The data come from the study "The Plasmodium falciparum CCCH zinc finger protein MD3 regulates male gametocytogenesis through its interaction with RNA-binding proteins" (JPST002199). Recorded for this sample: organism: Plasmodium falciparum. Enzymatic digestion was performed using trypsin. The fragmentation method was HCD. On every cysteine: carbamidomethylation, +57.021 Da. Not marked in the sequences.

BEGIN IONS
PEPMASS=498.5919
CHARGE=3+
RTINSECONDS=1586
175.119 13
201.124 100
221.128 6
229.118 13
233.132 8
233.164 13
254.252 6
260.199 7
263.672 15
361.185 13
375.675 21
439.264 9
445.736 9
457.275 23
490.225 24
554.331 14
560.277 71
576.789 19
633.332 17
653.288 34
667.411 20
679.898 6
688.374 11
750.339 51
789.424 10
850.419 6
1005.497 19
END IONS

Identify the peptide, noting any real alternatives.
DIIFDTTKPSNSR (secure, 99%)

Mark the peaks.
175.119	y1
201.124	a2
229.118	b2
445.736	y8 2+
560.277	y5
576.789	y10 2+
633.332	y11 2+
688.374	y6
789.424	y7
1005.497	y9

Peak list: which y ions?
y1, y5, y6, y7, y8, y9, y10 and y11.

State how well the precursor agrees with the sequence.
Theoretical m/z 498.5913; mass error +1.1 ppm.

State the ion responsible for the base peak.
The ion a2 accounts for m/z 201.124: the first 2 residues (DI), charge 1+, minus CO.

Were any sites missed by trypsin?
No missed cleavages.